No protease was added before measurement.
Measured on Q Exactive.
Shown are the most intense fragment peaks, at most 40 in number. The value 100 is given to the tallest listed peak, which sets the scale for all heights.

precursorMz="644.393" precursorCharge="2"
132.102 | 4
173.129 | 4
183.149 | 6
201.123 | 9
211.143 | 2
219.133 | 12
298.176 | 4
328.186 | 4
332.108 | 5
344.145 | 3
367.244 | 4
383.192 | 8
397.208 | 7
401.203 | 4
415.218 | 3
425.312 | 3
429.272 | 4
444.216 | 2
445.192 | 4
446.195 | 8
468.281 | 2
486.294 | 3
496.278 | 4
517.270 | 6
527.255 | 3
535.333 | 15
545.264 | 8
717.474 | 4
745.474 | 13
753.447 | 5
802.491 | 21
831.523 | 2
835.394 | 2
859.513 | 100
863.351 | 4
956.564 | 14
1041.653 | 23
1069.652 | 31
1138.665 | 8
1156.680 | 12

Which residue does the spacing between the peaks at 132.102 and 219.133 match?
A gap of 87.031 fits serine (S), residue mass 87.032.

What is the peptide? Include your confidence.
RPLPAPLGGPLSL
ID confidence: firm

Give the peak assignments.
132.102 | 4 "y1"
173.129 | 4 "unassigned"
183.149 | 6 "int. PL-CO"
201.123 | 9 "y2-H2O"
211.143 | 2 "int. PL"
219.133 | 12 "y2"
298.176 | 4 "int. PLS"
328.186 | 4 "unassigned"
332.108 | 5 "unassigned"
344.145 | 3 "unassigned"
367.244 | 4 "b3"
383.192 | 8 "unassigned"
397.208 | 7 "unassigned"
401.203 | 4 "unassigned"
415.218 | 3 "unassigned"
425.312 | 3 "unassigned"
429.272 | 4 "y4"
444.216 | 2 "unassigned"
445.192 | 4 "unassigned"
446.195 | 8 "unassigned"
468.281 | 2 "y5-H2O"
486.294 | 3 "y5"
496.278 | 4 "unassigned"
517.270 | 6 "unassigned"
527.255 | 3 "unassigned"
535.333 | 15 "b5"
545.264 | 8 "unassigned"
717.474 | 4 "a7"
745.474 | 13 "b7"
753.447 | 5 "y8"
802.491 | 21 "b8"
831.523 | 2 "a9"
835.394 | 2 "unassigned"
859.513 | 100 "b9"
863.351 | 4 "unassigned"
956.564 | 14 "b10"
1041.653 | 23 "a11"
1069.652 | 31 "b11"
1138.665 | 8 "b12-H2O"
1156.680 | 12 "b12"

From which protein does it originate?
Zinc finger protein 316 (ZNF316, A6NFI3), residues 630 to 642.